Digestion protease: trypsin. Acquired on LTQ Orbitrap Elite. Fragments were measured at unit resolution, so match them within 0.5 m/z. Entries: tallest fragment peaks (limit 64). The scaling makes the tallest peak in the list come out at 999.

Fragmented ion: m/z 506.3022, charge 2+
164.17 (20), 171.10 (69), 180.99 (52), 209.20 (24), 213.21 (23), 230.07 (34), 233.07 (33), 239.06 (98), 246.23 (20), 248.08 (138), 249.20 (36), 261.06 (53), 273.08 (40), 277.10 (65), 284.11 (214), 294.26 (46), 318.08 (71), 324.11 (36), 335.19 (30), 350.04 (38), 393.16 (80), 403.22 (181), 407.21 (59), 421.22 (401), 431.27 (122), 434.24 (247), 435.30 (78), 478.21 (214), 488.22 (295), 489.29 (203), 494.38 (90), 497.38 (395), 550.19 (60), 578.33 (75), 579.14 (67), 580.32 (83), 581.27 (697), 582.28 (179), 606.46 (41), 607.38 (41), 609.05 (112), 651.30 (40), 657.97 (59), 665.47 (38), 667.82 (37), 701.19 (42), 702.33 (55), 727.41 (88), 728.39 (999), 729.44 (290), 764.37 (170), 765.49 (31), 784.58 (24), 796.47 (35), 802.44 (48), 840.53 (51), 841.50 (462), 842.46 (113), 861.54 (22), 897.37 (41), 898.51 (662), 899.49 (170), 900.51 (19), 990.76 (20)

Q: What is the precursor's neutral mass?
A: That works out to 1010.590 Da: (m/z − 1.00728) × 2.

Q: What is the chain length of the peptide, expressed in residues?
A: 8 residues in total.

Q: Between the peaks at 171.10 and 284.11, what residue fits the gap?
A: The step is 113.01; leucine or isoleucine (L/I) has residue mass 113.08 and matches it.

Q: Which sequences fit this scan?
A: IGLFFWPK[Label:2H(4)] (0.99)

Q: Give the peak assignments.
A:
| m/z | ion |
|---|---|
| 171.10 | b2 |
| 230.07 | y2-H2O |
| 248.08 | y2 |
| 284.11 | b3 |
| 403.22 | a4 |
| 421.22 | y6++ |
| 431.27 | b4 |
| 434.24 | y3 |
| 435.30 | y3 13C |
| 497.38 | p-H2O++ |
| 578.33 | b5 |
| 581.27 | y4 |
| 582.28 | y4 13C |
| 728.39 | y5 |
| 729.44 | y5 13C |
| 764.37 | b6 |
| 765.49 | b6 13C |
| 841.50 | y6 |
| 842.46 | y6 13C |
| 861.54 | b7 |
| 898.51 | y7 |
| 899.49 | y7 13C |

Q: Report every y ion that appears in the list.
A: y2, y3, y4, y5, y6 and y7.

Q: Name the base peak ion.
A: The signal at m/z 728.39 corresponds to y5, namely the last 5 residues (FFWPK), charge 1+.